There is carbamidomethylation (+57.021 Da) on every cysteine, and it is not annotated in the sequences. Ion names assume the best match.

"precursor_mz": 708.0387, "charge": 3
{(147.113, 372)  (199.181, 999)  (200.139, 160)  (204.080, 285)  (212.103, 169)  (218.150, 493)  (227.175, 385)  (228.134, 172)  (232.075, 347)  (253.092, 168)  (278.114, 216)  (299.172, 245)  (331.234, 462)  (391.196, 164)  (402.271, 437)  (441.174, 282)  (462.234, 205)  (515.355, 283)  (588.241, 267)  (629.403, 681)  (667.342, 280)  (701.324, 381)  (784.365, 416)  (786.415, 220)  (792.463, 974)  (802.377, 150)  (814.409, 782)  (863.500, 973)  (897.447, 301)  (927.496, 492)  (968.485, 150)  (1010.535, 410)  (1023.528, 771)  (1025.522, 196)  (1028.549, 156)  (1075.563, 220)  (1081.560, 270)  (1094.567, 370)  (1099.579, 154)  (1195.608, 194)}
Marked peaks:
m/z 199.181: a2+
m/z 792.463: y7+
m/z 863.500: y8+
m/z 814.409: b7+
m/z 1023.528: y9+
m/z 629.403: y6+
m/z 218.150: y2+
m/z 927.496: b8+
m/z 331.234: y3+
m/z 402.271: y4+
m/z 1010.535: b9-H2O+
m/z 227.175: b2+
m/z 147.113: y1+
m/z 1094.567: y10+
m/z 232.075: internal AC
m/z 204.080: internal AC-CO
m/z 515.355: y5+
m/z 441.174: internal STHD
m/z 667.342: b6+
m/z 1081.560: b10-H2O+
m/z 299.172: internal NLA
m/z 786.415: a7+
m/z 278.114: internal YN
m/z 462.234: internal AYNL
m/z 1195.608: y11+
m/z 228.134: internal NL
m/z 253.092: internal HD
m/z 391.196: internal YNL
m/z 200.139: y2-H2O+
m/z 1028.549: b9+
m/z 1099.579: b10+
Best hit: IISTHDFLTACAYNLALAK [near certain, 99%]
Modified residues: only the fixed ones; Formula: C96H152N24O28S; Calculated mass: 2121.0929 Da; Share of listed intensity explained: 85%; Cleavages seen: 14 of 18; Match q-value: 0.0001; Precursor neutral mass: 2121.094 Da

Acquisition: Bacterial cell lysates digested with trypsin, with phosphopeptide analysis; LC-MS/MS on Q Exactive and TripleTOF 5600 instruments. Recorded for this sample: organism: Helicobacter pylori. Enzyme: trypsin.